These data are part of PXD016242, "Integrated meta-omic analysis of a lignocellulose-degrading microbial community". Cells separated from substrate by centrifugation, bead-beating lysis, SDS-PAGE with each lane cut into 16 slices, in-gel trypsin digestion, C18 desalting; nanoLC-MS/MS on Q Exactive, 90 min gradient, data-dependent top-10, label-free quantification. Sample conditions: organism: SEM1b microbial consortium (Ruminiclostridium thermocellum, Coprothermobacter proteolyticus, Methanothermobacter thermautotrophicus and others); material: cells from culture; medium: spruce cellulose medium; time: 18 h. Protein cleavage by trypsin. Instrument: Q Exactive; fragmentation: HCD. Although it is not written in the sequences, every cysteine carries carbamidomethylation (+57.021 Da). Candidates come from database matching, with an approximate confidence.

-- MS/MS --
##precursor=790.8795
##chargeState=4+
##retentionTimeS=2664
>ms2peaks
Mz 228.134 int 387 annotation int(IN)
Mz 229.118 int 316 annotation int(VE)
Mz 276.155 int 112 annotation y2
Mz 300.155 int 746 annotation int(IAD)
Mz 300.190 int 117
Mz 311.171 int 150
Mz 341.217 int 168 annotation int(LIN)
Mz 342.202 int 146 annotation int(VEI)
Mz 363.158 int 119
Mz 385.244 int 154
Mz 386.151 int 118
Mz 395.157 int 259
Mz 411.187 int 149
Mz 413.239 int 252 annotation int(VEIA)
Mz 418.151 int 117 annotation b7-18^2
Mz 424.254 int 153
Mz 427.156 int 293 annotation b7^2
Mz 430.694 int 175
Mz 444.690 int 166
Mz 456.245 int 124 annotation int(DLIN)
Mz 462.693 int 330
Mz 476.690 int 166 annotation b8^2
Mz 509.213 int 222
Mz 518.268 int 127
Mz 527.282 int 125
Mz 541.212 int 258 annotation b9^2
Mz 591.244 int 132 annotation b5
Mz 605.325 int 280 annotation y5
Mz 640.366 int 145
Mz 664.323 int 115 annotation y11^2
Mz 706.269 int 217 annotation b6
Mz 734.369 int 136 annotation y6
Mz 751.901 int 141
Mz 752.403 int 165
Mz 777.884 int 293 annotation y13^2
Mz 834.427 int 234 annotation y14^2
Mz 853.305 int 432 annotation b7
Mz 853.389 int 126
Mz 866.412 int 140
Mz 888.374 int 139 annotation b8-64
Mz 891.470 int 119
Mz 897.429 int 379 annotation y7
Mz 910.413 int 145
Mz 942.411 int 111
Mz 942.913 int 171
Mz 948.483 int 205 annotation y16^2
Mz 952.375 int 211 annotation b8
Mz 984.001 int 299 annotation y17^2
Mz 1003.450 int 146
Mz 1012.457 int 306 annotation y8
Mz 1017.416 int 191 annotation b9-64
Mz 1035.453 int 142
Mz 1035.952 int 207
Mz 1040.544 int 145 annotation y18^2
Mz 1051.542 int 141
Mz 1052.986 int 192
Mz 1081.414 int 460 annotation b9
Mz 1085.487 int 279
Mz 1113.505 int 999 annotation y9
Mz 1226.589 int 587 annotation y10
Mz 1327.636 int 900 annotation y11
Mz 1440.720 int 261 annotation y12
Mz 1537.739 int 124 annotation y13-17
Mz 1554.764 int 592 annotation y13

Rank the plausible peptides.
GM(+15.99)KEEDM(+15.99)VEIADLINLTITDYENSKEK
Confidence: 99%